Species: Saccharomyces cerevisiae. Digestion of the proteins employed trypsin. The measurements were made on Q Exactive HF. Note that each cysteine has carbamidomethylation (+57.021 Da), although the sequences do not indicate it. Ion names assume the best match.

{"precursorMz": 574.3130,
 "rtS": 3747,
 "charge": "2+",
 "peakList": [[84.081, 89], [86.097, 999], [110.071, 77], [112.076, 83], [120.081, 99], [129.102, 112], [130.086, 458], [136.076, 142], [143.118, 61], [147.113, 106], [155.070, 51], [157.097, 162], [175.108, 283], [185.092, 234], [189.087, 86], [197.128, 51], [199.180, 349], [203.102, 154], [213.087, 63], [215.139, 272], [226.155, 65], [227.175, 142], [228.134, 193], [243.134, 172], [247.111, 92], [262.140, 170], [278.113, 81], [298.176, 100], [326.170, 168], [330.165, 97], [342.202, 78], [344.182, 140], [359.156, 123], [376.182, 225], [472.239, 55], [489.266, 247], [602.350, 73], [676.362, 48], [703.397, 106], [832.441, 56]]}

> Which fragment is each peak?
* 84.081 = imm. K-NH3
* 86.097 = imm. L/I
* 129.102 = y1-H2O
* 130.086 = y1-NH3
* 147.113 = y1
* 175.108 = a2
* 185.092 = b2-H2O
* 197.128 = int. TL-H2O
* 199.180 = int. IL-CO
* 203.102 = b2
* 215.139 = int. TL
* 227.175 = int. IL
* 228.134 = int. LN
* 243.134 = int. LE
* 262.140 = y2
* 298.176 = b3-H2O
* 326.170 = int. TLE-H2O
* 344.182 = int. TLE
* 359.156 = y3-NH3
* 376.182 = y3
* 472.239 = y4-NH3
* 489.266 = y4
* 602.350 = y5
* 703.397 = y6
* 832.441 = y7

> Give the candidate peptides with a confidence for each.
TTLETILNDK
Probability: 99%